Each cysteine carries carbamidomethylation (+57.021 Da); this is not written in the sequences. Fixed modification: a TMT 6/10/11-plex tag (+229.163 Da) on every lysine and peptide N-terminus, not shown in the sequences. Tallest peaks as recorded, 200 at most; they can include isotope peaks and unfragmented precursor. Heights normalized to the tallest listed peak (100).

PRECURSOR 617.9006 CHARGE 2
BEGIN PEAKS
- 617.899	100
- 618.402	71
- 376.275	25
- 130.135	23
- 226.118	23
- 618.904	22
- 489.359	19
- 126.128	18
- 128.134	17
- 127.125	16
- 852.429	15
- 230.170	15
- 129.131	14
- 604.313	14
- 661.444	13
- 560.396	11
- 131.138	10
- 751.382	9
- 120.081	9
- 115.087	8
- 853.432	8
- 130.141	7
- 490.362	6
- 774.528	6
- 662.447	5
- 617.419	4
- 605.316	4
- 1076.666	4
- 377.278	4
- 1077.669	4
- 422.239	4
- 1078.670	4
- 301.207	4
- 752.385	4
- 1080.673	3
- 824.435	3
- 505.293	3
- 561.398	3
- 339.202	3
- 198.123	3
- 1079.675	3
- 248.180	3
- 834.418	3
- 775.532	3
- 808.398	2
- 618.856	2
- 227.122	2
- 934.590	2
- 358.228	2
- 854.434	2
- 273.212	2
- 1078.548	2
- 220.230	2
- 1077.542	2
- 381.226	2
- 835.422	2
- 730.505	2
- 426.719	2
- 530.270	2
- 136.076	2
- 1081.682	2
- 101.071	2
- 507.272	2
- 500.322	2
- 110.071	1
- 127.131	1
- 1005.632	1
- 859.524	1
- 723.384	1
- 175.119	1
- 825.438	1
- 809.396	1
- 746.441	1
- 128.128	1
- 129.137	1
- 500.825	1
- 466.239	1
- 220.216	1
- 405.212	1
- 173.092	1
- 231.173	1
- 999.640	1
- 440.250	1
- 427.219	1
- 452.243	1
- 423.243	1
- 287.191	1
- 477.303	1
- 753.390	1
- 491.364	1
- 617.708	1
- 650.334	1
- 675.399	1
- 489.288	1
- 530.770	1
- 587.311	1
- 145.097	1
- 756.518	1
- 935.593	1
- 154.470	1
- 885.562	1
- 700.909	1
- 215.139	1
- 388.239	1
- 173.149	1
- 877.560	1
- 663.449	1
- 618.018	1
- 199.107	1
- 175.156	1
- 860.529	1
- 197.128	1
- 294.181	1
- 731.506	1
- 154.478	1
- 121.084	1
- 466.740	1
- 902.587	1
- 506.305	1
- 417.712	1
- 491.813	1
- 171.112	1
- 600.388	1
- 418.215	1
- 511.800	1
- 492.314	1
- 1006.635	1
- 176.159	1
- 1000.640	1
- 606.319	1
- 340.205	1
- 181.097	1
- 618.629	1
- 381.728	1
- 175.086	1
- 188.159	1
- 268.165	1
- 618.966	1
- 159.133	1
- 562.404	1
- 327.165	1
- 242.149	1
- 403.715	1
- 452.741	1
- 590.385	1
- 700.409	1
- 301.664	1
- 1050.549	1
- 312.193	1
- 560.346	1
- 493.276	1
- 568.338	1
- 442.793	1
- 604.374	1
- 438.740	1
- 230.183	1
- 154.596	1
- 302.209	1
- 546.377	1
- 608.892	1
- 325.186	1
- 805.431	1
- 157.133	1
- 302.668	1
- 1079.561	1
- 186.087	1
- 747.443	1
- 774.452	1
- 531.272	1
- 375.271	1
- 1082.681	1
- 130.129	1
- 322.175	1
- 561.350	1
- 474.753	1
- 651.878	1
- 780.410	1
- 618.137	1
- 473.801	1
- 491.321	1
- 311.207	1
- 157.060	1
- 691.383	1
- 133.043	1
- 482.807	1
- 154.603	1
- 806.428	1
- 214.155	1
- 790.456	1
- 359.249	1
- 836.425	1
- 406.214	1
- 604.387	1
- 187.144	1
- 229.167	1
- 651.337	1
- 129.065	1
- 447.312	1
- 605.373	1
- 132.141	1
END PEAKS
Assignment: AGFLGALK
Reliability: very high, 98%
Modified residues: only the fixed ones; Calculated mass: 1233.7851 Da; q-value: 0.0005; Protein match: Ribosomal RNA large subunit methyltransferase E (rlmE, A0A6P1ZIQ4); Location: 93-100; Species: Oceanidesulfovibrio marinus; Observed mass: 1233.787 Da; Order taken from the database: L4-G5
Assignments:
F immonium: 120.08
F immonium M+1: 121.08
tag reporter: 126.13
tag reporter: 127.13
tag reporter: 127.13
tag reporter: 128.13
tag reporter: 128.13
tag reporter: 129.13
tag reporter: 129.14
tag reporter: 130.13
tag reporter: 130.14
tag reporter: 130.14
tag reporter: 131.14
tag reporter M+1: 132.14
whole tag: 230.17
whole tag M+1: 231.17
int LGA: 242.15
a1: 273.21
b1: 301.21
b1 M+1: 302.21
b2: 358.23
y1-17: 359.25
y1: 376.28
y1 M+1: 377.28
a3: 477.30
y2: 489.36
y2 M+1: 490.36
y2 M+2: 491.36
b3: 505.29
y3: 560.40
y3 M+1: 561.40
y3 M+2: 562.40
y4-17: 600.39
p-18^2: 608.89
p^2: 617.90
p^2 M+1: 618.40
p^2 M+2: 618.90
b5: 675.40
y5: 730.51
y5 M+1: 731.51
b6: 746.44
b6 M+1: 747.44
b7: 859.52
b7 M+1: 860.53
y6: 877.56
y7: 934.59
y7 M+1: 935.59
Likely co-fragmented peptide: GTTDFTPQLTALK, 3+, precursor 617.69. Ions: b2 388.24, b3 489.29, b4 604.31, y4 661.44, b5 751.38, y5 774.53, b6 852.43, y6 902.59, y7 999.64, b8 1077.54

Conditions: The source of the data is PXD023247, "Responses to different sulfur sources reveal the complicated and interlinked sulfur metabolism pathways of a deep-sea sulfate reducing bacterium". The analysed material came from Oceanidesulfovibrio marinus. Conditions of this sample: run type: fraction series; strain: CS1; material: cells. Cleavage enzyme: trypsin. Which instrument and fragmentation? Q Exactive Plus and HCD.